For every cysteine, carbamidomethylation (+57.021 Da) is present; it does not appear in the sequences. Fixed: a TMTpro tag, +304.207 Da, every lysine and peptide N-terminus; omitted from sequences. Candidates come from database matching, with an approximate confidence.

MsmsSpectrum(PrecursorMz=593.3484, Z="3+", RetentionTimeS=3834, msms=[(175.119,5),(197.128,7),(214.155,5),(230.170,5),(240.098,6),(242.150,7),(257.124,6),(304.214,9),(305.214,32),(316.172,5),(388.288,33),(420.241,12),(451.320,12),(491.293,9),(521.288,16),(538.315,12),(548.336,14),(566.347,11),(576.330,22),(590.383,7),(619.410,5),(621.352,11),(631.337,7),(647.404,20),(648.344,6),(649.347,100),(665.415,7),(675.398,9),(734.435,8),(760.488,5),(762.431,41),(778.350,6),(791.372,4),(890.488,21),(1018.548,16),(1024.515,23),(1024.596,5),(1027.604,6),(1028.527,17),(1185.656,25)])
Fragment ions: none
Peptide: none found
Precursor neutral mass: 1777.023 Da

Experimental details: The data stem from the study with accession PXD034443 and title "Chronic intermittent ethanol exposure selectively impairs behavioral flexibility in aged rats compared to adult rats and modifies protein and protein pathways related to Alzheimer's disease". Derived from Rattus norvegicus. Experimental condition: material: hippocampus; time: aged (70 weeks old at start); tmt mix: ethanol gavage and water gavage rats; fraction: 23. The enzyme used for digestion was trypsin. Instrument of acquisition: Q Exactive HF.